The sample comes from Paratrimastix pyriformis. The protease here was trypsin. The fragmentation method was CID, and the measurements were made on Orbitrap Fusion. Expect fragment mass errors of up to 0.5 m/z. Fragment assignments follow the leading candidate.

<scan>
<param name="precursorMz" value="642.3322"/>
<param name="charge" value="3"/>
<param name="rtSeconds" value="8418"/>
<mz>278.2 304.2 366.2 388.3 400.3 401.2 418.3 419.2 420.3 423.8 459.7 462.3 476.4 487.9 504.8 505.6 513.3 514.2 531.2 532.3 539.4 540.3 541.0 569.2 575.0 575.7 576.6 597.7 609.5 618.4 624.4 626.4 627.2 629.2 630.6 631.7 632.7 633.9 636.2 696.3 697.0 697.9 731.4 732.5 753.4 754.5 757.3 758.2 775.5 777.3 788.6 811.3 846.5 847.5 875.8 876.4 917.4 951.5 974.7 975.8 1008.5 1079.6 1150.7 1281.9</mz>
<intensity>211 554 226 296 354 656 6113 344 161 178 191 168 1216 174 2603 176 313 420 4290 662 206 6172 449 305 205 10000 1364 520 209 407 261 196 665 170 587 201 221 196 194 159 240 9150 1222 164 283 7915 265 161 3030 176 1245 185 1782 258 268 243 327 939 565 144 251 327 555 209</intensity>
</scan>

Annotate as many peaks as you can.
304.2 y2 +ER
418.3 y3 +N
531.2 y4 +L
775.5 y6 +ML
388.3 y6^2+
846.5 y7 +A
917.4 y8 +A
974.7 y9 +G
569.2 y10^2+ +Y
618.4 b3 +(tmt)-DC(cam)L
731.4 b4 +I
788.6 b5 +G
951.5 b6 +Y
476.4 b6^2+
1008.5 b7 +G
504.8 b7^2+
1079.6 b8 +A
540.3 b8^2+
1150.7 b9 +A
575.7 b9^2+
697.9 b11^2+ +ML
754.5 b12^2+ +L
400.3 y3-H2O
401.2 y3-NH3
513.3 y4-H2O
419.2 y3 iso1
532.3 y4 iso1
732.5 b4 iso1
847.5 y7 iso1
975.8 y9 iso1

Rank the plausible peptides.
(tmt)-DC(cam)LIGYGAAMLLNER
Estimated confidence: very high

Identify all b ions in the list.
b3, b4, b5, b6, b7, b8, b9, b11 and b12.